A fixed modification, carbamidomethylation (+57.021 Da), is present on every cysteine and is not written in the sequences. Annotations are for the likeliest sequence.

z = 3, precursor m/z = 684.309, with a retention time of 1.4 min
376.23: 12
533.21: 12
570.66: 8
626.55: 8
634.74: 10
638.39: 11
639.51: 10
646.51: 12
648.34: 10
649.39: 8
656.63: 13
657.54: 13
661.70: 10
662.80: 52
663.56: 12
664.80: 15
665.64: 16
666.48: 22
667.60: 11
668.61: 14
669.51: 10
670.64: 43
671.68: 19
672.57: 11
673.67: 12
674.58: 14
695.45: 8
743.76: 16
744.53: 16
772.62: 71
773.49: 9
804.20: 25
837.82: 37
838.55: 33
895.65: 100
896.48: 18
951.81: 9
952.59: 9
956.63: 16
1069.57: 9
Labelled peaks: b3+ at 376.23; y5+ at 533.21; y11++ or b11++ at 634.74; y6+ at 646.51; y12++ at 670.64; y14++ at 772.62; y15++ at 837.82; y16++ at 895.65
Rank 1: M[Oxidation]LDMGFAQDIEHIAGETR picked at isotope +1 (confidence 65%); else M[Oxidation]LDMGFAQ[Deamidated]DIEHIAGETR (confidence 20%)
The extra dalton could be deamidation or an isotope peak.

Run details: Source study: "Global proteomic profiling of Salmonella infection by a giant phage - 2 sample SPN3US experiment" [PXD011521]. Cleaved with trypsin. The instrument was LTQ Orbitrap Velos. Low-resolution MS/MS; allow 0.5 m/z on fragment masses.